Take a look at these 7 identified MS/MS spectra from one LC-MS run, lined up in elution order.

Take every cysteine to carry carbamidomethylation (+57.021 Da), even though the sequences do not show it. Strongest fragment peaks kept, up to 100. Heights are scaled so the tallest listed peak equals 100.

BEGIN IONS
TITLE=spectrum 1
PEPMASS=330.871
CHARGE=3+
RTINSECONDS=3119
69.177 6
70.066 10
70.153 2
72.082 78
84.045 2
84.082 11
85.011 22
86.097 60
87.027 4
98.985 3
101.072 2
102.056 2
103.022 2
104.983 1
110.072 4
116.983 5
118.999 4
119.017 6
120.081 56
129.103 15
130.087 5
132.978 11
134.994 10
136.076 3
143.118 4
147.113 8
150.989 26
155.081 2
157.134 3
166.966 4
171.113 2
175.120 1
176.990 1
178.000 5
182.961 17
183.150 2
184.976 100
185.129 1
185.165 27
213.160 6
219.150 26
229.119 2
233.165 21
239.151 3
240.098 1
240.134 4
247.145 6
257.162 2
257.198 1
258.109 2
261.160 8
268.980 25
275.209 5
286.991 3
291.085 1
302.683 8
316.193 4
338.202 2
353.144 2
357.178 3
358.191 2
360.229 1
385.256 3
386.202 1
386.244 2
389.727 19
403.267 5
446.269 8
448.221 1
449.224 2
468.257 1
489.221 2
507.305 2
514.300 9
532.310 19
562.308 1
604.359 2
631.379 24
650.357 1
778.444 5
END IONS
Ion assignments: 147.113 y1 +K, 275.209 y2 +K, 403.267 y3 +Q, 532.310 y4 +E, 631.379 y5 +V, 316.193 y5^2, 778.444 y6 +F, 389.727 y6^2, 446.269 y7^2 +L, 213.160 b2 +VL, 360.229 b3 +F, 129.103 y1-H2O, 130.087 y1-NH3, 257.198 y2-H2O, 385.256 y3-H2O, 386.244 y3-NH3, 514.300 y4-H2O, 185.165 a2, 219.150 internal FV-CO, 229.119 internal VE, 233.165 internal LF-CO, 240.098 internal EQ-H2O, 247.145 internal FV, 257.162 internal QK, 258.109 internal EQ, 261.160 internal LF, 357.178 internal VEQ, 386.202 internal EQK, 72.082 imm(V), 84.045 imm(E-H2O), 84.082 imm(K-NH3), 86.097 imm(L/I), 101.072 imm(Q), 102.056 imm(E), 120.081 imm(F)
Peptide: VLFVEQKK - confident

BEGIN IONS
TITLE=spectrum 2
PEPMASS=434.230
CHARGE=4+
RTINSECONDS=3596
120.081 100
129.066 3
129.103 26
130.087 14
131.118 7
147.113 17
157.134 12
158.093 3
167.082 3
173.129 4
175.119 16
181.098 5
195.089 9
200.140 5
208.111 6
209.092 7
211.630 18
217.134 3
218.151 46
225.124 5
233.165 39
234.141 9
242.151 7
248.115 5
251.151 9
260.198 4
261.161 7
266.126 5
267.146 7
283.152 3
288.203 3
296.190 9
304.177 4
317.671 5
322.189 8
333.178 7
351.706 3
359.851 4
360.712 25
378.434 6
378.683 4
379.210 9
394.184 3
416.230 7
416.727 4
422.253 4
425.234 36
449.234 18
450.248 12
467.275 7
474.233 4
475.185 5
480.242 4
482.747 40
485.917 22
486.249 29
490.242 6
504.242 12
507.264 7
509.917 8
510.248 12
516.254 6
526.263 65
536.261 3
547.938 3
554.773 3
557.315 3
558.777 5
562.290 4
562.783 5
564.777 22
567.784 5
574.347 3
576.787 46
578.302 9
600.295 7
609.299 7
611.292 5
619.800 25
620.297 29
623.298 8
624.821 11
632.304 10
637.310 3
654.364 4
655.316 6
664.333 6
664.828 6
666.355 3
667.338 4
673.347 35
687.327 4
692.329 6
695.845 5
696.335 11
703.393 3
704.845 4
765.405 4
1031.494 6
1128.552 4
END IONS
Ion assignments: 147.113 y1 +K, 218.151 y2 +A, 333.178 y3 +D, 692.329 y6 +PFD, 624.821 y11^2, 673.347 y12^2 +P, 449.234 y12^3, 261.161 b2 +FL, 129.103 y1-H2O, 130.087 y1-NH3, 200.140 y2-H2O, 526.263 b5-NH3, 233.165 a2, 475.185 internal PFDD, 120.081 imm(F)
Peptide: FLQPGSQRKPFDDAK - confident
Probably mixed in: ALHGAQTSDEERFLR (4+), giving 175.119 y1, 288.203 y2, 322.189 b3, 379.210 b4, 450.248 b5, 578.302 b6

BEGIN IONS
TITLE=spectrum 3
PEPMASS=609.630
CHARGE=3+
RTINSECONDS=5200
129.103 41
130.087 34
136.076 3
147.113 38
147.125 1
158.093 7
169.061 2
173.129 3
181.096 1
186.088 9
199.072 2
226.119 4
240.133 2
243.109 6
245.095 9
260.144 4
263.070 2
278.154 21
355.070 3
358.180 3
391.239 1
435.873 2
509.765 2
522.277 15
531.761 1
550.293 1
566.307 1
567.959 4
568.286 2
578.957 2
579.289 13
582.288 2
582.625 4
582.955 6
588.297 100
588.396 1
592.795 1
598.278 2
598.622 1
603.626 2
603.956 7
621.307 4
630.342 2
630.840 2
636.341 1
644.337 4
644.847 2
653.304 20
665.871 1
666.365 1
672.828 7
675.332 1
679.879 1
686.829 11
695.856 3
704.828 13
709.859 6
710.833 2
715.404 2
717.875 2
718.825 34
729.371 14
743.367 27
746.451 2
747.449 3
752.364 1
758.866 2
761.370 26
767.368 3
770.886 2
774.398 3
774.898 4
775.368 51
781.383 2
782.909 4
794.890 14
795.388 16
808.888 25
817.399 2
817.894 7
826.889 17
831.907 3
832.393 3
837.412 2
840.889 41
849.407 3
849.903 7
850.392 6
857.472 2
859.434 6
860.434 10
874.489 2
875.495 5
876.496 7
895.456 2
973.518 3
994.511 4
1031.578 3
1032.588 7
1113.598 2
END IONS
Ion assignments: 147.113 y1 +K, 278.154 y2 +M, 391.239 y3 +L, 522.277 y4 +M, 509.765 y8^2, 566.307 y9^2 +I, 782.909 y12^2 +NYR, 263.070 b2 +M[Oxidation]D, 531.761 b8^2, 653.304 b10^2 +EN, 718.825 b11^2 +M, 775.368 b12^2 +L, 840.889 b13^2 +M, 129.103 y1-H2O, 130.087 y1-NH3, 260.144 y2-H2O, 1113.598 y9-H2O, 774.398 y12-NH3^2, 831.907 y13-NH3^2, 199.072 b2-CH4SO, 588.297 prec-CH4SO^3, 603.626 prec-H2O^3, 603.956 prec-NH3^3, 136.076 imm(Y), 774.898 y12-NH3^2+i
Peptide: M[Oxidation]DNYRIPRENMLMK - confident

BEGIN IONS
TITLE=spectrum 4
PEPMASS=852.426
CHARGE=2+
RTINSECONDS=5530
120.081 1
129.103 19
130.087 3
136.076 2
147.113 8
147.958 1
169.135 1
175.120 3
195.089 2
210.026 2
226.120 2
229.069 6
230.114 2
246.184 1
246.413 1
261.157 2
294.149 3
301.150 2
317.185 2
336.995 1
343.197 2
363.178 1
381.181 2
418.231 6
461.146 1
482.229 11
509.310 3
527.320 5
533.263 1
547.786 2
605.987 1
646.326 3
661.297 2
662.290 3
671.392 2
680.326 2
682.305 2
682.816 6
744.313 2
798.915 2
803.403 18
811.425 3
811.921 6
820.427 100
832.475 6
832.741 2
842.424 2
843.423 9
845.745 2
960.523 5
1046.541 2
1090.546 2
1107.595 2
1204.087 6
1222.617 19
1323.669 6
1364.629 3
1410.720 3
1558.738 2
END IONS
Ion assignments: 147.113 y1 +K, 294.149 y2 +M[Oxidation], 381.181 y3 +S, 482.229 y4 +T, 744.313 y6 +FD, 230.114 b2 +TQ, 301.150 b3 +A, 832.475 b7, 960.523 b8 +Q, 1107.595 b9 +F, 1222.617 b10 +D, 1323.669 b11 +T, 1410.720 b12 +S, 129.103 y1-H2O, 130.087 y1-NH3, 418.231 y4-CH4SO, 680.326 y6-CH4SO, 820.427 prec-CH4SO^2, 843.423 prec-H2O^2, 120.081 imm(F), 136.076 imm(Y)
Peptide: TQAYRLVQFDTSM[Oxidation]K - confident

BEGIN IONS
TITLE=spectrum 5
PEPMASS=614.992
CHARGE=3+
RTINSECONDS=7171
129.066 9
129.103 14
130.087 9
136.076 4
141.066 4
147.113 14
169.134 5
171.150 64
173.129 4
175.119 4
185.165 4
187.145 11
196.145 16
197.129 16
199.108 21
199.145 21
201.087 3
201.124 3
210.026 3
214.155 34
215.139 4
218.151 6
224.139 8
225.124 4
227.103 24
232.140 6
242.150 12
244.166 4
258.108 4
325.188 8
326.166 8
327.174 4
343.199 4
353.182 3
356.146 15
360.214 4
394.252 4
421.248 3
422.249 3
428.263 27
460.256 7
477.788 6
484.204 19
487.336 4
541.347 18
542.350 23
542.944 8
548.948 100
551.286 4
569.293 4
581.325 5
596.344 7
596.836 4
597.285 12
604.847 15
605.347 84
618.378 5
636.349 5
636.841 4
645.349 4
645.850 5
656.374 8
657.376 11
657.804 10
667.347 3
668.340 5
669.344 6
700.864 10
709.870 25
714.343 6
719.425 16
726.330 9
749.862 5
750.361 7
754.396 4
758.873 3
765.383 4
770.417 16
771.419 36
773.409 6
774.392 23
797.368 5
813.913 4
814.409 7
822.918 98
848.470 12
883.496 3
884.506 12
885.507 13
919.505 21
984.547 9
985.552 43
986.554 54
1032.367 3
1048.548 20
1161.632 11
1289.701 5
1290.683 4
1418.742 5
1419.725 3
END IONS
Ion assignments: 147.113 y1 +K, 218.151 y2 +A, 487.336 y4 +RI, 618.378 y5 +M, 719.425 y6 +T, 360.214 y6^2, 848.470 y7 +E, 919.505 y8 +A, 460.256 y8^2, 1048.548 y9 +E, 1161.632 y10 +L, 581.325 y10^2, 1289.701 y11 +Q, 645.349 y11^2, 1418.742 y12 +E, 709.870 y12^2, 774.392 y13^2 +E, 822.918 y14^2 +P, 548.948 y14^3, 199.145 b2 +VV, 129.103 y1-H2O, 130.087 y1-NH3, 201.124 y2-NH3, 636.349 y11-H2O^2, 636.841 y11-NH3^2, 700.864 y12-H2O^2, 765.383 y13-H2O^2, 813.913 y14-H2O^2, 814.409 y14-NH3^2, 171.150 a2, 356.146 internal PEE, 484.204 internal PEEQ, 597.285 internal PEEQL, 726.330 internal PEEQLE, 645.850 y11^2+i
Peptide: VVPEEQLEAETMRIAK - confident

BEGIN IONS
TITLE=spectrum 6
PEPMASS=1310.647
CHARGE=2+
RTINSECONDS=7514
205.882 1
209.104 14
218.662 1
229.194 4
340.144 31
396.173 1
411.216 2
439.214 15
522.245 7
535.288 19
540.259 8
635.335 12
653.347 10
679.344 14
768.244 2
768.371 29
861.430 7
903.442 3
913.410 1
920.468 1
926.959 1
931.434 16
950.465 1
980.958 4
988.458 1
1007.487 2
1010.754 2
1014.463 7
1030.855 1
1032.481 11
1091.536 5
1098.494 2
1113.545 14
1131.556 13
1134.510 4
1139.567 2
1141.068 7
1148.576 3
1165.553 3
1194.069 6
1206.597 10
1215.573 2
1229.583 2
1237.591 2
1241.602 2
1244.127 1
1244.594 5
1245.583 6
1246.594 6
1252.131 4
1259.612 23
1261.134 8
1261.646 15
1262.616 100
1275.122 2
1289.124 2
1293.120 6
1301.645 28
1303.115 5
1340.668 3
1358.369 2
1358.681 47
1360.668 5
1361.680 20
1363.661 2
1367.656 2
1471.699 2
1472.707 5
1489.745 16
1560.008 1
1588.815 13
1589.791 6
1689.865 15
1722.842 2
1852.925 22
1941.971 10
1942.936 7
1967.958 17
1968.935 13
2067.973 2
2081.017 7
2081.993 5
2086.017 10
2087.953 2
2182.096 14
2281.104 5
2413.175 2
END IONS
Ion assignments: 535.288 y5, 679.344 y7 +GS, 950.465 y9 +RD, 1007.487 y10 +G, 1165.553 y12 +GT, 1262.616 y13 +P, 1361.680 y14 +V, 1489.745 y15 +Q, 1588.815 y16 +V, 1689.865 y17 +T, 1852.925 y18 +Y, 926.959 y18^2, 1967.958 y19 +D, 2081.017 y20 +L, 2182.096 y21 +T, 1091.536 y21^2, 2281.104 y22 +V, 1141.068 y22^2, 1206.597 y23^2 +M, 1275.122 y24^2 +H, 209.104 b2 +AH, 340.144 b3 +M, 439.214 b4 +V, 540.259 b5 +T, 653.347 b6 +L, 768.371 b7 +D, 931.434 b8 +Y, 1032.481 b9 +T, 1131.556 b10 +V, 1259.612 b11 +Q, 1358.681 b12 +V, 1941.971 b18, 2086.017 b20 +GS, 1194.069 b23^2 +PGF, 1237.591 b24^2 +S, 1244.594 y13-H2O, 1245.583 y13-NH3, 1472.707 y15-NH3, 522.245 b5-H2O, 635.335 b6-H2O, 913.410 b8-H2O, 1014.463 b9-H2O, 1113.545 b10-H2O, 1241.602 b11-H2O, 1340.668 b12-H2O, 2067.973 b20-H2O, 411.216 a4, 903.442 a8, 1301.645 prec-H2O^2, 1246.594 y13-NH3+i
Peptide: AHMVTLDYTVQVPGTGRDGSPGFSK - confident

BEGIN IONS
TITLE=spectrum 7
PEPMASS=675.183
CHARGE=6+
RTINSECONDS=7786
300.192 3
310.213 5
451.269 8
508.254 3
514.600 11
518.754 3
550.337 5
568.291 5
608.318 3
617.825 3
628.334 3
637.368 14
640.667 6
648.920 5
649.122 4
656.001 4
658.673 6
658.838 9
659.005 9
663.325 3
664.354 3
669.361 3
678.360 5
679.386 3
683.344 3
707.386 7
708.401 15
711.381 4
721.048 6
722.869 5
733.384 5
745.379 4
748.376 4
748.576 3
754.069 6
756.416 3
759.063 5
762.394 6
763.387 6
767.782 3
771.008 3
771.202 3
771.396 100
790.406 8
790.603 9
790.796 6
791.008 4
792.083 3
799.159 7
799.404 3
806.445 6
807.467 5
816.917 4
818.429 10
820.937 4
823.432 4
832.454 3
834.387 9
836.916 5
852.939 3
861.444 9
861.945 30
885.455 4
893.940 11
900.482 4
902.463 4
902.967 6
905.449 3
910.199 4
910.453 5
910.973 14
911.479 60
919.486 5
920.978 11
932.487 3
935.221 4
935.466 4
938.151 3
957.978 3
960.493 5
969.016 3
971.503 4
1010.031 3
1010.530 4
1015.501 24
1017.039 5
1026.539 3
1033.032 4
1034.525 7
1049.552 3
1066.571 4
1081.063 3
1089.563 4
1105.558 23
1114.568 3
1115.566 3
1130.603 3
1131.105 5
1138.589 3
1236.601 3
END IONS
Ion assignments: 451.269 y3 +YLR, 550.337 y4 +V, 637.368 y5 +S, 708.401 y6 +A, 823.432 y7 +D, 960.493 y8 +H, 722.869 y12^2, 771.396 y13^2 +P, 514.600 y13^3, 836.916 y14^2 +M, 893.940 y15^2 +N, 938.151 y24^3, 658.673 y34^6, 310.213 b3 +VPL, 568.291 b10^2, 617.825 b11^2 +V, 1010.031 b18^2, 1066.571 b19^2 +I, 711.381 b19^3, 1130.603 b20^2 +Q, 754.069 b20^3, 792.083 b21^3 +N, 762.394 y13-H2O^2, 300.192 internal VVT, 658.838 y34^6+i, 659.005 y34^6+2i, 1010.530 b18^2+i, 1131.105 b20^2+i
Peptide: VPLVAM[Oxidation]HHAYVVTERIEGIQNMPNVRDHDASVYLR - probable

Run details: The sample was sourced from Mus musculus. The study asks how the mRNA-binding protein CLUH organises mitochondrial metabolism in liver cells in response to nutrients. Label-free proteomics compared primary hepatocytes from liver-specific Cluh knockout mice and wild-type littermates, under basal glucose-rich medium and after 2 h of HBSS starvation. Recorded for this sample: material: primary hepatocytes; genotype: liver-specific Cluh knockout. The proteins had been digested by trypsin. Instrument: Q Exactive (fragmentation by HCD).